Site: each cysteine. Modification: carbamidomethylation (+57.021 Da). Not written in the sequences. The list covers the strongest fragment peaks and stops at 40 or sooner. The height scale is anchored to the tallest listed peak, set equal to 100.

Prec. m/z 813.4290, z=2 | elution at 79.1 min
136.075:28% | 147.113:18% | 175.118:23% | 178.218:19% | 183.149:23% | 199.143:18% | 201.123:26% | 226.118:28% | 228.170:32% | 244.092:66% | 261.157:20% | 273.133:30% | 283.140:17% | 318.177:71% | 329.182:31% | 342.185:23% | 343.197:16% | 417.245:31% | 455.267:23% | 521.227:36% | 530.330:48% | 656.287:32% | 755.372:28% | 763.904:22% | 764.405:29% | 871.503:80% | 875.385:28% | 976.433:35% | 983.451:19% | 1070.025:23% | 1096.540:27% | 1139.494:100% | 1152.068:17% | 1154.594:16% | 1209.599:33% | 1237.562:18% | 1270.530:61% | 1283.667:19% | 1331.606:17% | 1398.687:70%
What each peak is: 147.113 y1 +K | 261.157 y2 +N | 318.177 y3 +G | 417.245 y4 +V | 530.330 y5 +L | 871.503 y8 +PMI | 1283.667 y12 | 1398.687 y13 +D | 763.904 y14++ +K | 228.170 b2 +VK | 343.197 b3 +D | 656.287 b6 +TD[Dehydrated]D | 983.451 b9 +VPM | 1096.540 b10 +I | 342.185 int. PMI | 455.267 int. PMIL | 764.405 y14++ M+1
Proposed peptide: VKDTD[Dehydrated]DVPMILVGNK
Posterior probability: 0.40
Runners-up: VKDTDD[Dehydrated]VPMILVGNK (0.35); VKDT[Dehydrated]DDVPMILVGNK (0.15)
Same sequence; the site is what is uncertain.
Observed mass: 1624.843 Da

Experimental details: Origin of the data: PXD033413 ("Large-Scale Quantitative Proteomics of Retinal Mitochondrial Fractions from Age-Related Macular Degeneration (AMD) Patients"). In terms of species, the sample is from Homo sapiens. Protease: trypsin. Spectra were acquired on Orbitrap Fusion Lumos.